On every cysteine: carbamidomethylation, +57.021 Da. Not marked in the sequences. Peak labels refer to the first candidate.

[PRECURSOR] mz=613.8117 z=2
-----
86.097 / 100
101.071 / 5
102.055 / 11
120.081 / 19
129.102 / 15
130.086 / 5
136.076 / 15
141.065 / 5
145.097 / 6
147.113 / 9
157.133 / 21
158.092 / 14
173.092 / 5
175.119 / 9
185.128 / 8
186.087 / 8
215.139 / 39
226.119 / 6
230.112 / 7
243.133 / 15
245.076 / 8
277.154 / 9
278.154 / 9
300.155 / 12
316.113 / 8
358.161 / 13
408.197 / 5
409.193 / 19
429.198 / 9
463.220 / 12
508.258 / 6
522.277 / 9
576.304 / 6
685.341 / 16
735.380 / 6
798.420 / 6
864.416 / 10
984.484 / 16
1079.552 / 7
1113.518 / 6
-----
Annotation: y1 +K at 147.113, y2 +M at 278.154, y3 +M at 409.193, y4 +I at 522.277, y5 +Y at 685.341, y6 +I at 798.420, y8 +DA at 984.484, y9 +E at 1113.518, b2 +LE at 243.133, b3 +D at 358.161, b4 +A at 429.198, y1-H2O at 129.102, y1-NH3 at 130.086, a2 at 215.139, internal AI-CO at 157.133, internal AI at 185.128, internal ED at 245.076, internal IY at 277.154, internal DAI at 300.155, internal EDA at 316.113, internal YIM at 408.197, internal DAIY at 463.220, imm L/I at 86.097, imm E at 102.055, imm Y at 136.076
Best candidate: LEDAIYIMMK (0.99)
Mods: none; Molecular formula: C55H91N11O16S2; Monoisotopic mass: 1225.6087 Da; Explained intensity: 77%; Bond coverage: 9 of 9; Observed mass: 1225.609 Da

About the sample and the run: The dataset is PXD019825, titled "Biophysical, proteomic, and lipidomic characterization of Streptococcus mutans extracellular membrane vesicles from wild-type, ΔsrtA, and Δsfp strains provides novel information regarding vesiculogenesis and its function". Origin (species): Streptococcus mutans serotype C. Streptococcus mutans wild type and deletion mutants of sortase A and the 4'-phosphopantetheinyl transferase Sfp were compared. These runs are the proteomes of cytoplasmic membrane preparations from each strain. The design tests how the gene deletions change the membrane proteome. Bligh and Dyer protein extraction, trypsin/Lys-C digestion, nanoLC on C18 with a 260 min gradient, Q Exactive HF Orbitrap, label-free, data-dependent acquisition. Sample conditions: material: cytoplasmic membrane; medium: Terleckyj defined medium; genotype: srtA deletion. The proteins underwent trypsin digestion. The measurements were made on Q Exactive HF.